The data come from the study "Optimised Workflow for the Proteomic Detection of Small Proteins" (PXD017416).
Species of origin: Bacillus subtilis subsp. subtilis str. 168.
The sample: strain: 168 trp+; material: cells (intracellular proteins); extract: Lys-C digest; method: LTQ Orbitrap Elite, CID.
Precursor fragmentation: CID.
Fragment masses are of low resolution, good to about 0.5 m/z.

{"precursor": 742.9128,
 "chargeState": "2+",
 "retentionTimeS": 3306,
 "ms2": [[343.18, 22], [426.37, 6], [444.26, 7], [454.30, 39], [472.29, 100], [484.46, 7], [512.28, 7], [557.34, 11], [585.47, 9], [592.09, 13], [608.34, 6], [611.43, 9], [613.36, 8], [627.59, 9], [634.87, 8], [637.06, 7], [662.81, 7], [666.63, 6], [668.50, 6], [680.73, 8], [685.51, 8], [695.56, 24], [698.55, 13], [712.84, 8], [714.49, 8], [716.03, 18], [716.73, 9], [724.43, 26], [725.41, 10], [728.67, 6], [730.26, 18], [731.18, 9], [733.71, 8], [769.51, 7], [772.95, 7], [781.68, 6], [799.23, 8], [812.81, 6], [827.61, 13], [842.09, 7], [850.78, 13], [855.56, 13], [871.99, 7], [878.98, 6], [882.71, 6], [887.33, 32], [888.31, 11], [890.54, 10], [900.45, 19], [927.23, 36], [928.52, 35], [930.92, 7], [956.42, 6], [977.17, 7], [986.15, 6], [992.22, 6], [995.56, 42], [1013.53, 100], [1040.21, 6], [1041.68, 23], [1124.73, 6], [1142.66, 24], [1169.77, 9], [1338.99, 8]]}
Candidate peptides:
- DTVGAITEILEPVK: 99%
Calculated mass: 1483.8134 Da
Precursor error: -1.6 ppm
Intensity explained: 53%
Backbone bonds with an ion: 10 of 13
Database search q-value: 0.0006
Source protein: Uncharacterized protein YjlC (yjlC, O34633)
Location: 68-81
Peptide ends: one end was not made by the enzyme
Peak annotations:
ion	m/z
y3	343.18
y4	472.29
y6	698.55
y7	827.61
y8	928.52
y9	1041.68
y11	1169.77
y12++	634.87
y13++	685.51
b5	444.26
b6	557.34
b9	900.45
b10	1013.53
b11	1142.66
y4-H2O	454.30
b5-H2O	426.37
b8-H2O	769.51
b10-H2O	995.56
b11-H2O	1124.73
y5 or y11++	585.47